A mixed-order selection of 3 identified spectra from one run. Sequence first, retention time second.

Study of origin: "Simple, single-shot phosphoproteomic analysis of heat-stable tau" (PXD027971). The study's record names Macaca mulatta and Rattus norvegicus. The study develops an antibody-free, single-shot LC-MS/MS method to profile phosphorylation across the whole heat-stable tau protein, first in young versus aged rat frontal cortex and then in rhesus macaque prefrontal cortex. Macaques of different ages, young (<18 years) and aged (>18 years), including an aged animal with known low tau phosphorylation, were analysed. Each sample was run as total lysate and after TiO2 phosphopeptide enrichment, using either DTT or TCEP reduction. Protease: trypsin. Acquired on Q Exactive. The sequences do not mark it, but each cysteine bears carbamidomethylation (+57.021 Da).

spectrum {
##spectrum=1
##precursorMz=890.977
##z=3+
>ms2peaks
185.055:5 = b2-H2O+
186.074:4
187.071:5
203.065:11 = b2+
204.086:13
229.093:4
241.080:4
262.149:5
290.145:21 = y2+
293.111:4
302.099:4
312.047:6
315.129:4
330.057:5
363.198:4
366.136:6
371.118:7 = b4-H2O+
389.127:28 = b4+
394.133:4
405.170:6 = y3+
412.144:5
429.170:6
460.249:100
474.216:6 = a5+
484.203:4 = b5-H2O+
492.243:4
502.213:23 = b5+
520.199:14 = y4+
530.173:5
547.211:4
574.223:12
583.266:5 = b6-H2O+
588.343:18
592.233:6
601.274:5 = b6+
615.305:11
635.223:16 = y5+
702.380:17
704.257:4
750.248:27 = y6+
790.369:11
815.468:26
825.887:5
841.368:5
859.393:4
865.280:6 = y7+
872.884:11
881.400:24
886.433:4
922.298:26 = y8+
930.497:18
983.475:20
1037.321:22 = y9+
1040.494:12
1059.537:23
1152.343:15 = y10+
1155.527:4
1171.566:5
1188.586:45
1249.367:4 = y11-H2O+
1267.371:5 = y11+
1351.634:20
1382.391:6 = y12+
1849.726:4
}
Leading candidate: SDADLVGGGEDGDTDDDDGDDDDDDR, probability 99%
Eluted at 57.9 min

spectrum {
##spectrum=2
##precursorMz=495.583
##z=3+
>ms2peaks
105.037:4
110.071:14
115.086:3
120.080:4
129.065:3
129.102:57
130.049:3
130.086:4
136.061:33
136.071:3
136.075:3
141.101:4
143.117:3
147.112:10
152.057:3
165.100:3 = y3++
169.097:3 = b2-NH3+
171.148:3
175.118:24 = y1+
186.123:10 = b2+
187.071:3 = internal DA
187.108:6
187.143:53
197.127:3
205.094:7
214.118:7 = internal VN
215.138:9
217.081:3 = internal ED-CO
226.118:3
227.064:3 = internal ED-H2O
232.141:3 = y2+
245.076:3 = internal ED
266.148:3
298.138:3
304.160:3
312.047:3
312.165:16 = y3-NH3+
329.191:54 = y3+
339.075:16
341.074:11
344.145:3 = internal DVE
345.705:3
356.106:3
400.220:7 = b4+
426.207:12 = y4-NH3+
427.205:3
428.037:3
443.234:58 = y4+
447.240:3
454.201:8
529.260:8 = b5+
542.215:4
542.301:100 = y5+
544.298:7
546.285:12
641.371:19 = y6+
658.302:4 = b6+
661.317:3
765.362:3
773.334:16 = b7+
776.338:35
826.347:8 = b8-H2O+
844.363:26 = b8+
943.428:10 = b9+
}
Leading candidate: GKDVEEDAVVNPGR, probability 99%
Eluted at 54.5 min

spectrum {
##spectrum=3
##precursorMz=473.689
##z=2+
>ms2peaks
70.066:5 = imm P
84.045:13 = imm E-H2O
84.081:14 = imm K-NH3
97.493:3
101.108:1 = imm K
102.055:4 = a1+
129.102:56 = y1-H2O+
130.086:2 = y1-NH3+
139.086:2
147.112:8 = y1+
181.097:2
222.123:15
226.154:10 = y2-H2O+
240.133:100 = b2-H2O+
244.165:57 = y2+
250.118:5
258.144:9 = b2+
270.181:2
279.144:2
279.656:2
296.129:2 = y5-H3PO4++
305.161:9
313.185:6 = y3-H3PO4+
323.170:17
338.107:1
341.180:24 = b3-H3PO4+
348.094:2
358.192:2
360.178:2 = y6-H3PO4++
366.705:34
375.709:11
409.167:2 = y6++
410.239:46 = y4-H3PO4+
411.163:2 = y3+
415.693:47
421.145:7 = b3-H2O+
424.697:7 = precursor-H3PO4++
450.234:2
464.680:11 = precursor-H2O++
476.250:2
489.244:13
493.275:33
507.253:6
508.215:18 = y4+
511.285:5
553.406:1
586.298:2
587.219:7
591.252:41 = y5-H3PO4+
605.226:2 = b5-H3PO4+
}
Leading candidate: EKT[+79.9663]PS[+79.9663]PK, probability 99%
Eluted at 16.3 min